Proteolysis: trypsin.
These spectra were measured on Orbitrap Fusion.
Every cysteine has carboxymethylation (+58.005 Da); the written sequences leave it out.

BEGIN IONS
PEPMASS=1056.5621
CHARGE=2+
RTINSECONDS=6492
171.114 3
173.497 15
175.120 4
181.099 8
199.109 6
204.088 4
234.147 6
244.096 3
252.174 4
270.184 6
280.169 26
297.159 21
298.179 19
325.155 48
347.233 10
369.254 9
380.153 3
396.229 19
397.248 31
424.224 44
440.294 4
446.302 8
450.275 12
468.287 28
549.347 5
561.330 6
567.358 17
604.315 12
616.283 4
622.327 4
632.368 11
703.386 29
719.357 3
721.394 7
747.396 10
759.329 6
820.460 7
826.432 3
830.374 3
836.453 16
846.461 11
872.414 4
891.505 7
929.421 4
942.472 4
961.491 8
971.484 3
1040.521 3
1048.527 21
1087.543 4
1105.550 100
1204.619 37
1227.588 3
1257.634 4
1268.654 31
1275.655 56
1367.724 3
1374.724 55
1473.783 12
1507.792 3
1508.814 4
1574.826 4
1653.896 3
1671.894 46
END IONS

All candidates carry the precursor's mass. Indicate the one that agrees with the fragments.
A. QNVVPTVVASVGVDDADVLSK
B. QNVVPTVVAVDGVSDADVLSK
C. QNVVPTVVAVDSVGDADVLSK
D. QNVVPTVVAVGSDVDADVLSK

D: QNVVPTVVAVGSDVDADVLSK.

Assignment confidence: firm, 99%
Interpreted peaks: 234.147 is y2; 347.233 is y3; 446.302 is y4; 561.330 is y5; 632.368 is y6; 747.396 is y7; 846.461 is y8; 961.491 is y9; 1048.527 is y10; 1105.550 is y11; 1204.619 is y12; 1275.655 is y13; 1374.724 is y14; 1473.783 is y15; 1671.894 is y17; 836.453 is y17++; 1087.543 is y11-H2O; 1257.634 is y13-H2O; 1653.896 is y17-H2O; 325.155 is b3-NH3; 424.224 is b4-NH3; 622.327 is b6-NH3; 721.394 is b7-NH3; 820.460 is b8-NH3; 891.505 is b9-NH3; 171.114 is internal VA; 181.099 is internal PT-H2O; 199.109 is internal PT; 270.184 is internal VVA; 280.169 is internal VPT-H2O; 298.179 is internal VPT; 369.254 is internal VVAV; 397.248 is internal VVPT; 468.287 is internal PTVVA; 567.358 is internal PTVVAV